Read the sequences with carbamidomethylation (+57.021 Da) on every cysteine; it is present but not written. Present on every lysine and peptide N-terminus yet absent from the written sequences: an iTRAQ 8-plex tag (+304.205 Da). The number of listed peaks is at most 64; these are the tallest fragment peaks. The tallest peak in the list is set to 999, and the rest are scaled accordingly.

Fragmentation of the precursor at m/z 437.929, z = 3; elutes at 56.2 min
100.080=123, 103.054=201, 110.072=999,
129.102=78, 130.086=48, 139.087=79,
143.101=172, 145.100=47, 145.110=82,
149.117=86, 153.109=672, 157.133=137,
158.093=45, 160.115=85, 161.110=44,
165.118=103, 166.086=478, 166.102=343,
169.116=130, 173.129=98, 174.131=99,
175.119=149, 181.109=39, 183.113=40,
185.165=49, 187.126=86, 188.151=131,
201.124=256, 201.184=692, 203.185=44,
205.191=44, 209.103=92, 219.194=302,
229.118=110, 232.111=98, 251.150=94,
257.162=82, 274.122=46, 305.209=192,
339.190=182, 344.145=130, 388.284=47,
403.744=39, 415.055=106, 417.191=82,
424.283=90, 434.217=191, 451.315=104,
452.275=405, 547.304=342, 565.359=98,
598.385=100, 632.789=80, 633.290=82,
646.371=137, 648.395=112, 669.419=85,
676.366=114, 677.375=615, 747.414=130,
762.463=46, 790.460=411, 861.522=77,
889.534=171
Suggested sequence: FLTVLCVR, probability 99%
Chemical formula: C53[13C]7H102N15[15N]O14S
Monoisotopic mass: 1310.7687 Da
Share of listed intensity explained: 18%
Bond coverage: 6 of 7
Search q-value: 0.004
Protein's organism: Ctenopharyngodon idella
Observed mass: 1310.765 Da
Residues whose order the peaks leave open: C6-V7
Labelled peaks:
ion	m/z
y(1)-NH3	158.093
y(1)	175.119
y(3)-NH3++	209.103
y(2)-NH3	257.162
y(3)-NH3	417.191
a(1)	424.283
y(3)	434.217
b(1)	452.275
y(4)	547.304
b(2)	565.359
y(5)	646.371
b(3)-H2O	648.395
y(6)	747.414

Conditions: Peptides were generated by digestion with trypsin. The experiment used Q Exactive as its mass spectrometer.